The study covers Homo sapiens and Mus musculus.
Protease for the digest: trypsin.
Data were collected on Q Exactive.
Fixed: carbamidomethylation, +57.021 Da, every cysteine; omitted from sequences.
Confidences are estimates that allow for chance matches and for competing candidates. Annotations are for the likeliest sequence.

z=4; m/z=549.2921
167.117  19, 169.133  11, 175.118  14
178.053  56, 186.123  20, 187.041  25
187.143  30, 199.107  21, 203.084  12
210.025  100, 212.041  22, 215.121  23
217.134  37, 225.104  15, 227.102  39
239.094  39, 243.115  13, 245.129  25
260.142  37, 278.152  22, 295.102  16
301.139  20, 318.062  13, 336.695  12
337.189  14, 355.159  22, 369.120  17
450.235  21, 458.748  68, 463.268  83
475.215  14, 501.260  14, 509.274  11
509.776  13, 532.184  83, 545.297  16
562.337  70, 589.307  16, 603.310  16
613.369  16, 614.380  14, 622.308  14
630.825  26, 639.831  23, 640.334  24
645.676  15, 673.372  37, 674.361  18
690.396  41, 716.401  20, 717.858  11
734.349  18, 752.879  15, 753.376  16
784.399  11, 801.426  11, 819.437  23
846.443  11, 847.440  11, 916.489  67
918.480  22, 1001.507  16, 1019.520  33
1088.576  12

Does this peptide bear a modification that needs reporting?
The answer is no.

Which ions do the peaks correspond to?
y2	278.152
y4	463.268
y5	562.337
y6	690.396
y7	819.437
y8	916.489
y8(2+)	458.748
y9(2+)	509.274
y10	1088.576
y17(3+)	645.676
b2	260.142
b6	734.349
b10(2+)	589.307
b11(2+)	639.831
b13(2+)	752.879
y6-17	673.372
y6-17(2+)	337.189
y7-18	801.426
y8-17(2+)	450.235
b2-17	243.115
b11-18(2+)	630.825
internal PEQ	355.159
internal PFTE	475.215
internal PFTEK	603.310
internal PFTEKI	716.401
y9(2+) iso1	509.776
b11(2+) iso1	640.334
b13(2+) iso1	753.376

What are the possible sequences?
KMPFTEKIMATPEQVGKMK
Reliability: secure, 98%

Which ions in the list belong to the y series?
y2, y4, y5, y6, y7, y8, y9, y10 and y17.

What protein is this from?
X-ray repair cross-complementing protein 6 (XRCC6, P12956, Homo sapiens), residues 445 to 463.

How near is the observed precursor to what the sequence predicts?
Calculated m/z 549.2913 implies an error of +1.5 ppm.